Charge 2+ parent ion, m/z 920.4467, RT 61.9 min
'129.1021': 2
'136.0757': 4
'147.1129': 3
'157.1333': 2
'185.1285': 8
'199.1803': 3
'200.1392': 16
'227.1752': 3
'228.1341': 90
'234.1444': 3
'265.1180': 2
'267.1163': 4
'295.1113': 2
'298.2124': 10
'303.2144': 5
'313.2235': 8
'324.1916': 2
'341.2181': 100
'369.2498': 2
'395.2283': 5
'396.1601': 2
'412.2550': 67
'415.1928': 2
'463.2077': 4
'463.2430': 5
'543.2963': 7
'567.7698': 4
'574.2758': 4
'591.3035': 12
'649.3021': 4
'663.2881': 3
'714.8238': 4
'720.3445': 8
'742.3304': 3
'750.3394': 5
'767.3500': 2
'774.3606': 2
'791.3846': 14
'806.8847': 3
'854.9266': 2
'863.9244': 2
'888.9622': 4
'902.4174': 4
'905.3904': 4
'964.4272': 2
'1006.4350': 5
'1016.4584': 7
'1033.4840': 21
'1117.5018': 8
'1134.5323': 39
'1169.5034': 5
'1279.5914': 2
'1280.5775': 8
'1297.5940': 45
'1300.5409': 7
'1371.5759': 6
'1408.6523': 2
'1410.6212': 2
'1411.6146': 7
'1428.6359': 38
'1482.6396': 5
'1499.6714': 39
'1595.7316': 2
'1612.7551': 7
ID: [+43.0058]-ALLAMYTNQAEQC[+57.0215]RK
Reliability: confident
Close rivals: none close
Mods: carbamylation on the N-terminus and carbamidomethylation on C13
Calculated mass: 1838.8767 Da
Precursor error: +1.1 ppm
Matched intensity: 91%
Bonds covered: 12 of 14
Protein match: Signal recognition particle subunit SRP72 (SRP72, O76094)
Species: Homo sapiens
Stretches of unproven order: A1-L2, N8-Q9
Matched peaks:
'129.1021': 2 [y1-18]
'136.0757': 4 [Y immonium]
'147.1129': 3 [y1]
'157.1333': 2 [LA-28 internal]
'185.1285': 8 [LA internal]
'199.1803': 3 [LL-28 internal]
'200.1392': 16 [a2]
'227.1752': 3 [LL internal]
'228.1341': 90 [b2]
'234.1444': 3 [?]
'265.1180': 2 [YT internal]
'267.1163': 4 [MY-28 internal]
'295.1113': 2 [MY internal]
'298.2124': 10 [LLA internal]
'303.2144': 5 [y2]
'313.2235': 8 [a3]
'324.1916': 2 [?]
'341.2181': 100 [b3]
'369.2498': 2 [?]
'395.2283': 5 [?]
'396.1601': 2 [MYT internal]
'412.2550': 67 [b4]
'415.1928': 2 [TNQA internal]
'463.2077': 4 [?]
'463.2430': 5 [y3]
'543.2963': 7 [b5]
'567.7698': 4 [y9^2]
'574.2758': 4 [y4-17]
'591.3035': 12 [y4]
'649.3021': 4 [y10^2]
'663.2881': 3 [?]
'714.8238': 4 [y11^2]
'720.3445': 8 [y5]
'742.3304': 3 [?]
'750.3394': 5 [y12^2]
'767.3500': 2 [?]
'774.3606': 2 [y6-17]
'791.3846': 14 [y6]
'806.8847': 3 [y13^2]
'854.9266': 2 [?]
'863.9244': 2 [?]
'888.9622': 4 [?]
'902.4174': 4 [y7-17]
'905.3904': 4 [?]
'964.4272': 2 [?]
'1006.4350': 5 [?]
'1016.4584': 7 [y8-17]
'1033.4840': 21 [y8]
'1117.5018': 8 [y9-17]
'1134.5323': 39 [y9]
'1169.5034': 5 [?]
'1279.5914': 2 [y10-18]
'1280.5775': 8 [y10-17]
'1297.5940': 45 [y10]
'1300.5409': 7 [?]
'1371.5759': 6 [?]
'1408.6523': 2 [?]
'1410.6212': 2 [y11-18]
'1411.6146': 7 [y11-17]
'1428.6359': 38 [y11]
'1482.6396': 5 [y12-17]
'1499.6714': 39 [y12]
'1595.7316': 2 [y13-17]
'1612.7551': 7 [y13]

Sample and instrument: organism=Homo sapiens. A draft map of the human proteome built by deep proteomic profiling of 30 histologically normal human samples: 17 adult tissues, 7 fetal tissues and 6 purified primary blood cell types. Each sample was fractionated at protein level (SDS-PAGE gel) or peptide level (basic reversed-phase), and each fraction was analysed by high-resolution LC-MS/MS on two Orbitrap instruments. Conditions of this sample: clinical group: histologically normal; time: adult; material: CD4+ T cells; extract: basic reversed-phase peptide fractionation; method: basic reversed-phase fractionation, LTQ Orbitrap Elite; fraction: 13. The digesting enzyme was trypsin. Fragmentation method: HCD.